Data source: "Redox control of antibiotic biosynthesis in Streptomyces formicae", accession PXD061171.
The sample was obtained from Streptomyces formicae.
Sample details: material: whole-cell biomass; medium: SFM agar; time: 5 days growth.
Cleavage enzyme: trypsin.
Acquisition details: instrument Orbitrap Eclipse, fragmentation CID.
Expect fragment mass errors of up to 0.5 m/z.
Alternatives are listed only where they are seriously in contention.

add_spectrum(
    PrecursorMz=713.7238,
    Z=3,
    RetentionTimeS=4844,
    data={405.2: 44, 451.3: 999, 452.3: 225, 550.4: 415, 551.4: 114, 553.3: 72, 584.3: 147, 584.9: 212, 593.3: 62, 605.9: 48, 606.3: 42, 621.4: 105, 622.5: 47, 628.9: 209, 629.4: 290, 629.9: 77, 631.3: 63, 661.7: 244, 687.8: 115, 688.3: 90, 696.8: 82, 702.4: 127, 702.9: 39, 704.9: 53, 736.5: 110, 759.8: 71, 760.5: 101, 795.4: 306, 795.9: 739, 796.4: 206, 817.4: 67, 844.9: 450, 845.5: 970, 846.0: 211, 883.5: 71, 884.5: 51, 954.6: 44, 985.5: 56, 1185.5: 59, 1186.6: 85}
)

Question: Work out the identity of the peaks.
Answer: y1 at 451.3 | y1 iso1 at 452.3 | y2 at 550.4 | y2 iso1 at 551.4 | b10-H2O++ at 584.3 | b10++ at 593.3 | y3 at 621.4 | y3 iso1 at 622.5 | b11++ at 628.9 | y10++ at 661.7 | b5 at 702.4 | y4 at 736.5 | b13++ at 759.8 | b14++ at 795.9 | b6 at 817.4 | b15++ at 844.9 | y5 at 883.5 | y5 iso1 at 884.5 | y6 at 954.6 | b8 at 985.5 | b10 at 1185.5

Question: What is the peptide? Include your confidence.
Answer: (tmtpro)-GPEGGDPASIAFDAVK(tmtpro) 0.99

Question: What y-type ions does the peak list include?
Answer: y1, y2, y3, y4, y5, y6 and y10.

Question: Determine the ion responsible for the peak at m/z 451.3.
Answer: The ion y1 accounts for m/z 451.3: the last residue (K), charge 1+.

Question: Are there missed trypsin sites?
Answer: There are none.

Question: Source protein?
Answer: Signal recognition particle receptor FtsY (ftsY, A0A291QGP8), residues 290 to 305.